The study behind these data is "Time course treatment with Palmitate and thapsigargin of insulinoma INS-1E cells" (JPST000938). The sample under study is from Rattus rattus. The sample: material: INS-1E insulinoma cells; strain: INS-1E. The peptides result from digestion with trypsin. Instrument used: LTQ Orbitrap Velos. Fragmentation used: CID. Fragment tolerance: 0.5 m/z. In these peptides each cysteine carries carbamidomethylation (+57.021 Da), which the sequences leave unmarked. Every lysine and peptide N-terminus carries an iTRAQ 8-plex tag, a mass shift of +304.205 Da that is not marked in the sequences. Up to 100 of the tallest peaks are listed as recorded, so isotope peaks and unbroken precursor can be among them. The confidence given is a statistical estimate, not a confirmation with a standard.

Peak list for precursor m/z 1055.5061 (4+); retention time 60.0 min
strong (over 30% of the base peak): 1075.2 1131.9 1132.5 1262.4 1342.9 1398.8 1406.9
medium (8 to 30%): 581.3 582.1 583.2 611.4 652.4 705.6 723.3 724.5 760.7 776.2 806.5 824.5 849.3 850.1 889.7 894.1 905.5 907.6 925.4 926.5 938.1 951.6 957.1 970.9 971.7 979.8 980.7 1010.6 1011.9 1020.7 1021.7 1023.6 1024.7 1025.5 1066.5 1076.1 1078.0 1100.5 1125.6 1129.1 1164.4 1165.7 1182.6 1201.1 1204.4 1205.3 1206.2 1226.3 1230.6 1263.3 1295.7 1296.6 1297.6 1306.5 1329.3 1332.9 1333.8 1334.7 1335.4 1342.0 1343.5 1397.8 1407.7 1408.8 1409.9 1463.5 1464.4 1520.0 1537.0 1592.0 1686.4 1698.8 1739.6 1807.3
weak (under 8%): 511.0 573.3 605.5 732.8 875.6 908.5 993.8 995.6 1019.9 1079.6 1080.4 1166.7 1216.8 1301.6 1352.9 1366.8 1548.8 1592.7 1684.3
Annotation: 611.4 [y2 +CK], 1352.9 [y8], 1024.7 [y14^2], 1075.2 [y15^2 +T], 1131.9 [y16^2 +L], 1262.4 [y18^2 +NF], 1342.0 [y19^2 +C], 1698.8 [y26^2], 1132.5 [y26^3], 581.3 [b2 +EM(+15.99)], 652.4 [b3 +A], 723.3 [b4 +A], 824.5 [b5 +T], 925.4 [b6 +T], 1125.6 [b8 +LS], 1182.6 [b9 +G], 1295.7 [b10 +L], 1408.8 [b11 +L], 1684.3 [b27^2], 1334.7 [y8-H2O], 926.5 [b6 M+1]
Assignment: EM(+15.99)AATTLSGLLQCNFLTMDSAM(+31.99)QSHFEQLCK
How sure: 0.40
Other possibilities: EM(+15.99)AATTLSGLLQCNFLTM(+31.99)DSAMQSHFEQLCK, probability 0.40; something unlisted, probability 0.20
Localization is not certain.
Observed mass: 4217.995 Da